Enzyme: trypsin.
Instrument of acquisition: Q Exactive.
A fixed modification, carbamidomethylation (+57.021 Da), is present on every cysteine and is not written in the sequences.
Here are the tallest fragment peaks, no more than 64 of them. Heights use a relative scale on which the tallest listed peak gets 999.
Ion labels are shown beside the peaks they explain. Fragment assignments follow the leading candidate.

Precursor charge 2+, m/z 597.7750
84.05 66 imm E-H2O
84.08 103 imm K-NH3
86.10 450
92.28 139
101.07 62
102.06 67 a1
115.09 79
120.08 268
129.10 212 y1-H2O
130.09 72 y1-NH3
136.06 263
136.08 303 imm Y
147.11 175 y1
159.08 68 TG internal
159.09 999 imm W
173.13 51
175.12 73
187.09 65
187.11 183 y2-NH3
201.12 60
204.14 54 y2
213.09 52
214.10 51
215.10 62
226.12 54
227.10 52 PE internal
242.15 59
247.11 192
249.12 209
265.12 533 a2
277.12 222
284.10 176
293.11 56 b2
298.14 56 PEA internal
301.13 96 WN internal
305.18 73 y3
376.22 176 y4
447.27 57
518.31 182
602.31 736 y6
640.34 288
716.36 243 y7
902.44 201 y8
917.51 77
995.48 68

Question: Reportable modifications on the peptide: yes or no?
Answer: Modifications to report: none.

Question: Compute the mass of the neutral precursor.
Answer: M = (m/z − 1.00728) × 2 = 1193.535 Da.

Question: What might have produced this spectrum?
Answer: EYWNPEATGK [firm, 99%]

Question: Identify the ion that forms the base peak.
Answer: The peak at m/z 159.09 comes from imm W, that is, the immonium ion of tryptophan.